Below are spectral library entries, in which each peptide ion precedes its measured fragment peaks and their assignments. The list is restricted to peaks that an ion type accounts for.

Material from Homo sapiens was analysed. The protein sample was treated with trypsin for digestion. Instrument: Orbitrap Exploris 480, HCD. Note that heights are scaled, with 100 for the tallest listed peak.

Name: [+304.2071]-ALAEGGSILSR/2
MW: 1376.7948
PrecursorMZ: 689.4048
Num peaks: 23
112.0869 16 imm R-NH3
158.0926 18 y1-NH3
175.1190 100 y1
245.1250 15 y2-NH3
262.1513 10 y2
305.2148 54 tag ion
315.1665 9 int GGSI
348.2569 25 a1
358.2092 9 y3-NH3
375.2345 7 y3
376.2516 52 b1
489.3363 30 b2
560.3734 31 b3
575.3505 6 y5
632.3764 7 y6
803.4572 13 b6
818.4371 13 y8
862.4922 8 a7
872.4817 11 b7-H2O
889.4735 25 y9
890.4890 38 b7
985.5630 7 b8-H2O
1002.5592 27 y10
How sure: secure, 99%

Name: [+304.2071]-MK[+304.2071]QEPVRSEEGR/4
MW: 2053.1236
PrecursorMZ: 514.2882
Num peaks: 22
112.0869 30 imm R-NH3
157.1086 6 y1-H2O
158.0923 17 y1-NH3
175.1189 48 y1
215.1140 8 y2-NH3
232.1403 100 y2
305.2146 20 tag ion
361.1829 34 y3
434.7822 30 b2^2
436.2542 11 b1
456.7305 8 y8-NH3^2
465.2434 72 y8^2
490.2264 9 y4
498.8112 27 b3^2
563.3326 41 b4^2
577.2572 31 y5
716.3315 15 y6-NH3
815.4018 10 y7-NH3
912.4529 44 y8-NH3
929.4809 12 y8
1041.4955 12 y9-NH3
1169.5497 10 y10-NH3
How sure: secure, 99%

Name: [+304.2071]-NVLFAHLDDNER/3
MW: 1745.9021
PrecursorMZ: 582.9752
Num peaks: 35
110.0713 100 imm H
112.0870 3 imm R-NH3
120.0809 46 imm F
158.0925 4 y1-NH3
175.1190 24 y1
181.1085 5 int AH-CO
209.1035 9 int AH
223.1554 7 int HL-CO
251.1504 4 int HL
304.1621 2 y2
305.2147 12 tag ion
322.1868 2 int AHL
356.1720 3 int FAH
391.2637 1 a1
401.1779 3 y3-NH3
418.2047 20 y3
419.2576 33 b1
449.7047 6 y7^2
490.3310 12 a2
518.3261 45 b2
533.2321 16 y4
603.4137 3 a3
631.2335 2 y5-NH3
631.4102 32 b3
648.2588 15 y5
750.4828 4 a4
761.3430 26 y6
778.4792 14 b4
821.5232 1 a5
849.5156 10 b5
898.4016 12 y7
969.4391 10 y8
1116.5072 7 y9
1229.5895 3 y10
1230.5990 3 y10 M+1
How sure: secure, 99%

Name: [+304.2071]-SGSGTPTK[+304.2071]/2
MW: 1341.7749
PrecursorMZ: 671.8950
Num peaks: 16
305.2144 82 tag ion
364.2521 9 a1
392.2464 29 b1
449.2680 9 b2
451.3195 60 y1
508.3053 8 a3
536.2998 10 b3
552.3673 11 y2
593.3209 24 b4
631.4097 8 y3-H2O
649.4202 100 y3
662.8886 10 precursor-H2O^2
666.3748 20 a5
694.3688 56 b5
807.4904 9 y5
951.5381 19 y7
How sure: secure, 99%

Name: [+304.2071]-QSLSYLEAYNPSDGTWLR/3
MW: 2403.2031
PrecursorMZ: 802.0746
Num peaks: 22
136.0757 100 imm Y
158.0925 3 y1-NH3
159.0916 9 imm W
175.1189 23 y1
288.2023 4 y2
305.2145 18 tag ion
433.2738 9 b1
502.2923 3 b2-H2O
520.3082 8 b2
632.3515 15 y5
633.3932 7 b3
702.4107 22 b4-H2O
720.4216 20 b4
747.3784 3 y6
834.4050 4 y7
865.4733 8 b5-H2O
883.4849 19 b5
931.4626 19 y8
996.5640 4 b6
1045.5054 7 y9
1125.6150 4 b7
1208.5691 3 y10
How sure: secure, 99%

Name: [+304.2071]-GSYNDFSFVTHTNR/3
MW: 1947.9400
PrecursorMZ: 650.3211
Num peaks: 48
110.0713 26 imm H
112.0870 4 imm R-NH3
120.0808 100 imm F
136.0757 33 imm Y
158.0924 8 y1-NH3
175.1189 22 y1
201.1234 2 int VT
207.1129 6 int FS-CO
211.1192 2 int TH-CO
230.0771 4 int ND
235.1078 8 int FS
239.1138 12 int TH
264.1376 5 y4^2
272.1353 2 y2-NH3
278.1135 2 int YN
289.1619 3 y2
305.2145 10 tag ion
314.6617 3 y5^2
338.1819 3 int VTH
340.1619 2 int THT
362.2359 8 b1
373.1834 2 y3-NH3
390.2096 11 y3
421.2728 4 a2
431.2572 4 b2-H2O
449.2678 29 b2
510.2414 3 y4-NH3
527.2686 12 y4
584.3361 6 a3
594.3203 2 b3-H2O
610.3054 2 y5-H2O
611.2872 3 y5-NH3
612.3315 21 b3
628.3163 28 y5
709.3737 2 y6-H2O
726.3739 10 b4
727.3843 19 y6
824.3738 3 b5-NH3
841.4010 37 b5
874.4529 12 y7
943.4761 2 y8-H2O
944.4645 2 y8-NH3
961.4850 17 y8
988.4708 3 b6
1057.4907 6 b7-H2O
1075.5027 4 b7
1108.5542 3 y9
1223.5778 2 y10
How sure: secure, 99%